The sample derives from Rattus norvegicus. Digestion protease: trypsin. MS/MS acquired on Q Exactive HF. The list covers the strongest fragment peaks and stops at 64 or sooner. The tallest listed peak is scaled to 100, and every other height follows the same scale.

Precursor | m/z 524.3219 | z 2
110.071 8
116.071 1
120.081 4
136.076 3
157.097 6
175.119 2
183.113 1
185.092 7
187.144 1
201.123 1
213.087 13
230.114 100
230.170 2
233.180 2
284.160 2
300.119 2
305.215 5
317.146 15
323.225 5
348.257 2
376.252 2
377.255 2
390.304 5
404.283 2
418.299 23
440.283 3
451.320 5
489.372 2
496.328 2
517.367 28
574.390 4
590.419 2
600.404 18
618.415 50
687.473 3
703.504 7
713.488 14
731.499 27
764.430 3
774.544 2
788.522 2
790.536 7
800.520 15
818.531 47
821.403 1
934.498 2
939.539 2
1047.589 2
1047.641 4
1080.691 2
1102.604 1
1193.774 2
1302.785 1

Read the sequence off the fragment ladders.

The precursor at m/z 524.3219 with charge 2+ has a neutral mass of 1046.629 Da.

In the b series, reading runs from the N-terminus and begins at a proton (1.007):
b1 418.299: +417.292 = L/I with the terminal +304.21
b2 517.367: +99.068 = V
b3 618.415: +101.048 = T
b4 731.499: +113.084 = L/I
b5 818.531: +87.032 = S
From the final b ion to the full peptide (MH+, water subtracted): 211.09 = possibly N + P

The steps fix (+304.21)-LVTLS{211.09}, where a mass stands for residues that they leave open. Mass does not tell L from I, so L stands for either.

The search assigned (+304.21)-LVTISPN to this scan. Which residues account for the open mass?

- PN: calculated 211.096, observed 211.09
Whole peptide: calculated 1046.630 Da, measured 1046.629.

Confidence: 95%
Ion assignments: y2 at 230.114; y3 at 317.146; b1 at 418.299; b2 at 517.367; b3 at 618.415; b4 at 731.499; b5 at 818.531; y2-NH3 at 213.087; y3-NH3 at 300.119; b3-H2O at 600.404; b4-H2O at 713.488; b5-H2O at 800.520; a1 at 390.304; a2 at 489.372; a3 at 590.419; a4 at 703.504; a5 at 790.536; precursor at 1047.641; int. SP-CO at 157.097; int. VT-H2O at 183.113; int. SP at 185.092; int. VT at 201.123; intact tag at 305.215